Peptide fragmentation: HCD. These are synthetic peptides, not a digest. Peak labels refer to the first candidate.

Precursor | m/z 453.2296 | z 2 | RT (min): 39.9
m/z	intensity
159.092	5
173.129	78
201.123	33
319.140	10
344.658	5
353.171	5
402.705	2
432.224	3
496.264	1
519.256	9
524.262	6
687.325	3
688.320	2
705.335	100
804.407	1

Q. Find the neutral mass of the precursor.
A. Computed: 904.445 Da. Method: (m/z − 1.00728) × 2.

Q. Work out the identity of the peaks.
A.
ion	m/z
y5	705.335
a2	173.129
b2	201.123
y2	319.140
y4	519.256
internal-WSIH	524.262
y5++	353.171
imm W	159.092
y3	432.224
y5-H2O	687.325
y6++	402.705
y6	804.407

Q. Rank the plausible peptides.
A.
  TVWSIHY (0.99)

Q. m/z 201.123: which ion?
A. At m/z 201.123: b2, corresponding to the first 2 residues (TV), charge 1+.

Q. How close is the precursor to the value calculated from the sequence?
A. By calculation the m/z is 453.2294, which means an error of +0.4 ppm.

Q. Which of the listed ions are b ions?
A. b2.

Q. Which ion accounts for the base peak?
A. Ion: y5. m/z: 705.335. Corresponds to the last 5 residues (WSIHY), charge 1+.